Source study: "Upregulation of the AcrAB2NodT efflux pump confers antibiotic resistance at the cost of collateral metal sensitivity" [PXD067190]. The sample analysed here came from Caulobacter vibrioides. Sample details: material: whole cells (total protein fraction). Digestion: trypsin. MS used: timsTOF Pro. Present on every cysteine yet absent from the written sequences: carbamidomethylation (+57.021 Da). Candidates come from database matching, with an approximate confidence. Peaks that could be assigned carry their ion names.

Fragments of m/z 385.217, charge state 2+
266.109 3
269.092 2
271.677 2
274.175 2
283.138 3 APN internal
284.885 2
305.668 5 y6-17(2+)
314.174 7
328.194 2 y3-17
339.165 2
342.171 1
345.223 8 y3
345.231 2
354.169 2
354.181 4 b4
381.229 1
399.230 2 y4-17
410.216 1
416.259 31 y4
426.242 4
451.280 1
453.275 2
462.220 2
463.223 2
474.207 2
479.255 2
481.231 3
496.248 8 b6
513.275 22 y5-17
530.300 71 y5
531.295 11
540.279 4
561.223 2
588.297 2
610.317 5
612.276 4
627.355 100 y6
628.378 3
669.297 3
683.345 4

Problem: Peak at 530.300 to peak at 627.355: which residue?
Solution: The distance between the peaks is 97.055, which fits the residue mass of proline (P), 97.053.

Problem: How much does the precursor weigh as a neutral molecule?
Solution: Neutral mass = 2 × (m/z − 1.00728) = 768.419 Da.

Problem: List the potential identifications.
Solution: AAPNAAVR, 0.99

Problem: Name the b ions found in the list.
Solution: b4 and b6.

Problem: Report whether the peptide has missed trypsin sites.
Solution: It has none.